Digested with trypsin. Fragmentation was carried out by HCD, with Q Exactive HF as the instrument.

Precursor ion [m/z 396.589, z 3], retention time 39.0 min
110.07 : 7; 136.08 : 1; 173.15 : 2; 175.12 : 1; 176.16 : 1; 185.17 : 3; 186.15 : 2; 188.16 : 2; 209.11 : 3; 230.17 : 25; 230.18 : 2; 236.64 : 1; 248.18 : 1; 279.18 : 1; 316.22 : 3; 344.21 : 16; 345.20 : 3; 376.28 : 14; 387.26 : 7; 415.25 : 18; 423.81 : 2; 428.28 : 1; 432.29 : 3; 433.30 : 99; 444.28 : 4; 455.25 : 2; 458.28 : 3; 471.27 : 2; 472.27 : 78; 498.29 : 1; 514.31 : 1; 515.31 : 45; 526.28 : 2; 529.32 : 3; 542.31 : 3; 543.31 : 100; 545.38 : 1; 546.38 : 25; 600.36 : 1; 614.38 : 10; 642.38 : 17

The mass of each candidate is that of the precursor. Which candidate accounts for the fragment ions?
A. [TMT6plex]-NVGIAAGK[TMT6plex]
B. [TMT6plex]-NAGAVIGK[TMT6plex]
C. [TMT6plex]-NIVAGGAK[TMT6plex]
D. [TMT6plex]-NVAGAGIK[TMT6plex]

The peptide is [TMT6plex]-NAGAVIGK[TMT6plex] (B). Matched fragment ions of the b and y series: 3 for A, 9 for B, 2 for C and 5 for D.

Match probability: 99%
Fragment matches: 230.17 = tag ion, 316.22 = a1, 344.21 = b1, 376.28 = y1, 387.26 = y6 2+, 415.25 = b2, 433.30 = y2, 444.28 = a3, 455.25 = b3-NH3, 472.27 = b3, 515.31 = a4, 526.28 = b4-NH3, 543.31 = b4, 546.38 = y3, 614.38 = a5, 642.38 = b5